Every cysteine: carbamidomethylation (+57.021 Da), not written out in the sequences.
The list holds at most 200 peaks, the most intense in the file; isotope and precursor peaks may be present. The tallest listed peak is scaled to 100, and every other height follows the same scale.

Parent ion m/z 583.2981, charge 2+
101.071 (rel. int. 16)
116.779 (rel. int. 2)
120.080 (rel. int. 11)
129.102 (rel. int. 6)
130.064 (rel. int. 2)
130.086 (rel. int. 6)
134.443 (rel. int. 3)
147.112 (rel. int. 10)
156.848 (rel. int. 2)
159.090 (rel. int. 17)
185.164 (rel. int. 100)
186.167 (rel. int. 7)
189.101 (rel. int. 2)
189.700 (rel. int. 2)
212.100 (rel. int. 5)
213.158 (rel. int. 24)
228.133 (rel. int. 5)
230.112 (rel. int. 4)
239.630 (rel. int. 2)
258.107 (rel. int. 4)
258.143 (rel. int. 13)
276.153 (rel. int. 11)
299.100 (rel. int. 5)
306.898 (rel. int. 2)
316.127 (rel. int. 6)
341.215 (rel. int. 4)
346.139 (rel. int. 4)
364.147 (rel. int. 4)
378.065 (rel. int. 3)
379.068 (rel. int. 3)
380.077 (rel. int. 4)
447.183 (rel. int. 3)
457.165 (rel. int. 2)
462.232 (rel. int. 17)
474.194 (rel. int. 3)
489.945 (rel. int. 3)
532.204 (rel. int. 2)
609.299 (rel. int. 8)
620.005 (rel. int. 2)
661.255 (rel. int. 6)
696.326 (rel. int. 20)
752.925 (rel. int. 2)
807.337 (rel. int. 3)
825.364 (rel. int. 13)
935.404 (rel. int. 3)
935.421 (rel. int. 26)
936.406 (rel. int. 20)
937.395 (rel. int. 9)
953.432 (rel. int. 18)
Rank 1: IVQESFWEK
Assignment confidence: secure, 99%
Modified residues: none
Elemental formula: C55H80N12O16
Calculated mass: 1164.5815 Da
Mass error: +0.1 ppm
Explained intensity: 83%
Backbone bonds with an ion: 7 of 8
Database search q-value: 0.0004
Protein: phosphoglucomutase (alpha-D-glucose-1,6-bisphosphate-dependent) (DASC09_050740, A0AAV5QSN5)
Protein positions: 418-426
Order taken from the database: I1-V2
Fragment annotation:
- 101.07: immonium Q
- 120.08: immonium F
- 129.10: y1-H2O
- 130.09: y1-NH3
- 147.11: y1
- 159.09: immonium W
- 185.16: a2
- 186.17: a2 isotope
- 213.16: b2
- 228.13: internal-VQ
- 230.11: internal-QE-CO
- 258.11: internal-QE
- 258.14: y2-H2O
- 276.15: y2
- 316.13: internal-WE
- 341.22: b3
- 346.14: internal-ESF-H2O
- 364.15: internal-ESF
- 462.23: y3
- 609.30: y4
- 696.33: y5
- 825.36: y6
- 935.42: y7-H2O
- 936.41: y7-NH3
- 953.43: y7

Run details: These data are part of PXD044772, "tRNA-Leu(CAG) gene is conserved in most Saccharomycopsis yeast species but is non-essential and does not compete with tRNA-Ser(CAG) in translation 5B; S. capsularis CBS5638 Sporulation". The sample is from Saccharomycopsis capsularis. Sample conditions: strain: CBS5638; material: cells; treatment: sporulation; time: 24 days; medium: YM agar. Proteins were proteolysed with trypsin. Which instrument? Q Exactive. These are deconvoluted peaks, so an ion of higher charge, the precursor included, can appear at its 1+ m/z.